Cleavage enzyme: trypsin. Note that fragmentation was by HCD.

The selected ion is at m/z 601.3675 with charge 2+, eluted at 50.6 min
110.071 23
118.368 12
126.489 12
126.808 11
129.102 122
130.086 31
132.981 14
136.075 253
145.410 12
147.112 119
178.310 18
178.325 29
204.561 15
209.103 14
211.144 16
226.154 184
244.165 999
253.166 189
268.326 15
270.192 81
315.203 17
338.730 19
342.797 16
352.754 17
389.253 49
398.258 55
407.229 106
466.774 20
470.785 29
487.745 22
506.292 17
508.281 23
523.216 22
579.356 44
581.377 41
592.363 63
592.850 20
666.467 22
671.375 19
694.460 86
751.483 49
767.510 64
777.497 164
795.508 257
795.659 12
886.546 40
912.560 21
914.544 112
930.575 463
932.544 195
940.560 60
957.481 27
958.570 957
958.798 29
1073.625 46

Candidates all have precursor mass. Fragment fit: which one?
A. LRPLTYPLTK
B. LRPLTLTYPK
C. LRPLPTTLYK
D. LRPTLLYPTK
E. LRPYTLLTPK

Choice B, LRPLTLTYPK. b and y ions matched: 5 for A, 12 for B, 4 for C, 7 for D and 6 for E.

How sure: 0.99
Fragment annotation: 147.11 y1, 244.17 y2, 407.23 y3, 508.28 y4, 932.54 y8, 466.77 y8++, 270.19 b2, 581.38 b5, 694.46 b6, 795.51 b7, 398.26 b7++, 958.57 b8, 129.10 y1-H2O, 130.09 y1-NH3, 226.15 y2-H2O, 253.17 b2-NH3, 338.73 b6-H2O++, 777.50 b7-H2O, 389.25 b7-H2O++, 940.56 b8-H2O, 470.79 b8-H2O++, 666.47 a6, 767.51 a7, 930.58 a8, 592.36 prec-H2O++, 592.85 prec-NH3++, 211.14 PL internal, 136.08 Y immonium